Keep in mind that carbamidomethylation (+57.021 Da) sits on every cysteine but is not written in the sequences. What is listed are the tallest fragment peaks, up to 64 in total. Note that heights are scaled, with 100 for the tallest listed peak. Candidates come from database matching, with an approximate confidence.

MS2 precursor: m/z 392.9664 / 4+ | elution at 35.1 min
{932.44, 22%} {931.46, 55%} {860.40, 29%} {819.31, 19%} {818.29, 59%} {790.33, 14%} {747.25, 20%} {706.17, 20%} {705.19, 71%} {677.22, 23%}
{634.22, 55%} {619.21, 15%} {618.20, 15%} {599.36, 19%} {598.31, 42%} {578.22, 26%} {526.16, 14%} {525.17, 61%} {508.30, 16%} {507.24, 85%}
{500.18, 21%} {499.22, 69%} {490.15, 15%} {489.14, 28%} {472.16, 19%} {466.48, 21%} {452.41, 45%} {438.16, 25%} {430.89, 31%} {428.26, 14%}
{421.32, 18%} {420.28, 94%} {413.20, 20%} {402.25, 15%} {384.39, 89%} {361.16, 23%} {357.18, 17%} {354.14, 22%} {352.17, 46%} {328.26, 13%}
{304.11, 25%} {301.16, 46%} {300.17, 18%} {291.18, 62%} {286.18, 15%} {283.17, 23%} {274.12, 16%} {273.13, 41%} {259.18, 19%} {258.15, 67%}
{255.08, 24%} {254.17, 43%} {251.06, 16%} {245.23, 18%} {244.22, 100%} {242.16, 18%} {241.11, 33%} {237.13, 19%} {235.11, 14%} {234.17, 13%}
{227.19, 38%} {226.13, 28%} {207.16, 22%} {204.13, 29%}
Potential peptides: {"LLDVHPQGAISFSGK": "99%"}
Calculated monoisotopic mass: 1567.8358 Da
Error: +0.4 ppm
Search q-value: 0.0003
Taxon: Bacillus subtilis
Precursor neutral mass: 1567.836 Da
Residues whose order the peaks leave open: D3-H5, P6-Q7, G14-K15
Peak identities: 204.13 [y(2)] | 227.19 [b(2)] | 291.18 [y(3)] | 402.25 [b(7)++] | 430.89 [b(8)++] | 438.16 [y(4)] | 466.48 [b(9)++] | 525.17 [y(5)] | 526.16 [y(5) 13C] | 578.22 [b(5)] | 860.40 [b(8)] | 931.46 [b(9)] | 932.44 [b(9) 13C]

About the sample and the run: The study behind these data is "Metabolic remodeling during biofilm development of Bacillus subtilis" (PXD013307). Species of origin: Bacillus subtilis subsp. subtilis NCIB 3610 = ATCC 6051 = DSM 10. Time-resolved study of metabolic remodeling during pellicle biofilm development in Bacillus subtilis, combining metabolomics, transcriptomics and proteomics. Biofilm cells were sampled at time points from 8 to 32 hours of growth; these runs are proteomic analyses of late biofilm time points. Recorded for this sample: strain: NCIB 3610; material: pellicle biofilm cells; time: 28 h. Protease: trypsin. Frag. method: HCD. MS2 resolution: low (0.5 m/z tolerance).